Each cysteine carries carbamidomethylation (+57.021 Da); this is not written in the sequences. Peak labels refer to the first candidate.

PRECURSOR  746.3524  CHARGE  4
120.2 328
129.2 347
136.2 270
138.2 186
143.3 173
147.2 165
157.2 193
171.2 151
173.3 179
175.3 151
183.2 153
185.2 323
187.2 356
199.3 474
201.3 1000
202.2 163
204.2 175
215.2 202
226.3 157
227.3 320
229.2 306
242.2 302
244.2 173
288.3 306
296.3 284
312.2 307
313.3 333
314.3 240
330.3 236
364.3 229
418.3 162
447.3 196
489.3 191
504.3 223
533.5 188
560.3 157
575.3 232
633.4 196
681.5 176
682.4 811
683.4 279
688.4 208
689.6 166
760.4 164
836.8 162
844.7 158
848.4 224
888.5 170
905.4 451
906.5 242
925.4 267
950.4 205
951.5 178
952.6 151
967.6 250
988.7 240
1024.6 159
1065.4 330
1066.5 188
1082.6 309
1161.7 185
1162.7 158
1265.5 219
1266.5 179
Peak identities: 147.2 (y1), 447.3 (y4), 504.3 (y5), 575.3 (y6), 288.3 (y6(2+)), 688.4 (y7), 950.4 (y9), 988.7 (y18(2+)), 1161.7 (y21(2+)), 229.2 (b2), 330.3 (b3), 129.2 (y1-H2O), 312.2 (b3-H2O), 201.3 (a2), 120.2 (imm F), 136.2 (imm Y)
Match: DITLAM[+15.9949]DCAASEFYKDGKYVLAGEGNK [0.99]
Modified residues: oxidation on M6; Molecular formula: C129H200N32O45S2; Bond coverage: 10 of 26; Protein match: Enolase (eno, P0A6Q1); Position in protein: 240-266; Taxon: Escherichia coli

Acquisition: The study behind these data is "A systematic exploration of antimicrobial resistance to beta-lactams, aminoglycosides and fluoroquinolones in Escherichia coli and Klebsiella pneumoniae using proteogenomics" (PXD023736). Source organism: Escherichia coli. Conditions of this sample: material: cell pellet; medium: Mueller-Hinton II broth; time: overnight culture. The digestion used trypsin. Run on Orbitrap Fusion Lumos, fragmented with HCD. The fragment scans are low resolution (about ±0.5 m/z).